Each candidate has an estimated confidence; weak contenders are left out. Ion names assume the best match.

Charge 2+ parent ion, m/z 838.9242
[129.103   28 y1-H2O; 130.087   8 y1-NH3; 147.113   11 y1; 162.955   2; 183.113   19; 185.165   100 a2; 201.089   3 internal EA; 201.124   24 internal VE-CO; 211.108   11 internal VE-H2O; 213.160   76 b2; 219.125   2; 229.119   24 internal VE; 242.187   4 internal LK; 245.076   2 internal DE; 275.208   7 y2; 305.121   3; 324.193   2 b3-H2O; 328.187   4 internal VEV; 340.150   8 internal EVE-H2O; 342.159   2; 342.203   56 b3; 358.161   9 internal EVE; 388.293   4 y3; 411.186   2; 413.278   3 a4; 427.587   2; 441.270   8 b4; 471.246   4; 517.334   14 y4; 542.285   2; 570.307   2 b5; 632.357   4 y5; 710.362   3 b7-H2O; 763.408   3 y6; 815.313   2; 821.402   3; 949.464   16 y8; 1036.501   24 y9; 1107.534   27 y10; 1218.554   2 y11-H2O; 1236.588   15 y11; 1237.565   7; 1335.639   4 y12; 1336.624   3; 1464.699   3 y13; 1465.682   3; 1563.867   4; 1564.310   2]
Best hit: LVEVEASGEMDELKK - 99%
Elemental formula: C71H121N17O27S; Explained intensity: 89%; Protein match: histidine kinase (SMACR_00616, A0A8S8ZHC5); Protein positions: 665-679; Protein's organism: Sordaria macrospora; Stretches of unproven order: L1-V2, G8-E9

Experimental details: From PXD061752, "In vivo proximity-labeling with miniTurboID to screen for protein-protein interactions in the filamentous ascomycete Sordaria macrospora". The origin of the sample is Sordaria macrospora. Sample details: material: mycelium, biotin affinity-enriched proteins; medium: Biomalt maize medium. Protease used: trypsin. Spectra from Q Exactive HF. These are deconvoluted peaks, so an ion of higher charge, the precursor included, can appear at its 1+ m/z.